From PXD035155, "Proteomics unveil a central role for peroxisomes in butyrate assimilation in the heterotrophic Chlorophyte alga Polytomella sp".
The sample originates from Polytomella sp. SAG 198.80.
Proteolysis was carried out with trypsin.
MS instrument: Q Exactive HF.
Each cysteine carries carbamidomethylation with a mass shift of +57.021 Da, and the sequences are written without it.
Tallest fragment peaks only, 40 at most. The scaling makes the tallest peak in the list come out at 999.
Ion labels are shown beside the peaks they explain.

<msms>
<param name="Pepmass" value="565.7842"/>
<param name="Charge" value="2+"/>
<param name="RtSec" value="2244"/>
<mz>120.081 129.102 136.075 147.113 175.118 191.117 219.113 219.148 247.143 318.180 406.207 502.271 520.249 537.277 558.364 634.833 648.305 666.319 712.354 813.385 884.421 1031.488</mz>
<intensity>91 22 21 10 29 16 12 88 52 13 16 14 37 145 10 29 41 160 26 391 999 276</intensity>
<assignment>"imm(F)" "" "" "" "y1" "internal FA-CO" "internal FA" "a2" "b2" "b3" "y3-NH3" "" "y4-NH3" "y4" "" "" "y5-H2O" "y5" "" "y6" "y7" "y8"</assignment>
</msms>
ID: VFAFENFTR 0.99
PTMs: none
Theoretical neutral mass: 1129.5556 Da
Bond coverage: 6 of 8
Neutral mass: 1129.554 Da
Order not fixed by the main ion series: N6-T8